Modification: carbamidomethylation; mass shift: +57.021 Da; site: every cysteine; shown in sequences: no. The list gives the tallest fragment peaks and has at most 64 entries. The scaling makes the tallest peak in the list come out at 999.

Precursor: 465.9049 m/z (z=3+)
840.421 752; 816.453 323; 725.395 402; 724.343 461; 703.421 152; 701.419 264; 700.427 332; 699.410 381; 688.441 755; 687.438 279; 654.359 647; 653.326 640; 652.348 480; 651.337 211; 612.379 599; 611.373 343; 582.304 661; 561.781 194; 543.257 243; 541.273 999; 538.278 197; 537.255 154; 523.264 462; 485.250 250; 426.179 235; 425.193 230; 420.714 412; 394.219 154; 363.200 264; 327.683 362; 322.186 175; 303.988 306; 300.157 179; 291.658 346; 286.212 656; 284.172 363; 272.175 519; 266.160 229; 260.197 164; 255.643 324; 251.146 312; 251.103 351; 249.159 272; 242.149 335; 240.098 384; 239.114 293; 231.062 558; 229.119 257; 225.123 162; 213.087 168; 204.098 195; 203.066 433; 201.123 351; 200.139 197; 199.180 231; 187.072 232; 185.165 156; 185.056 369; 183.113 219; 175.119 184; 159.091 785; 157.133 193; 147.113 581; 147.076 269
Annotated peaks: 147.113 = y1, 284.172 = y2, 541.273 = y4, 654.359 = y5, 327.683 = y5^2+, 725.395 = y6, 363.200 = y6^2+, 840.421 = y7, 420.714 = y7^2+, 266.160 = y2-H2O, 394.219 = y3-H2O, 523.264 = y4-H2O, 561.781 = y9-NH3^2+, 239.114 = b2-H2O, 240.098 = b2-NH3, 425.193 = b3-H2O, 426.179 = b3-NH3, 538.278 = b4-H2O, 724.343 = b6-H2O, 300.157 = IDA internal, 543.257 = QWID internal, 159.091 = Imm-W
Likeliest peptide: QQWIDAIEQHK (secure, 99%)
Modified residues: none; Mass error: -1.0 ppm; Backbone bonds with an ion: 6 of 10; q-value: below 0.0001; Source protein: Ceramide transfer protein (CERT1, Q9GKI7); Organism: Bos taurus; Order taken from the database: Q1-I4, E8-Q9

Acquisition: Organism(s): Bos taurus. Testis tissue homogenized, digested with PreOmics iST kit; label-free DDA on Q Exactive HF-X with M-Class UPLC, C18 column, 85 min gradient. Sample conditions: material: testes parenchyma. Cleaved with trypsin. The fragmentation method was HCD.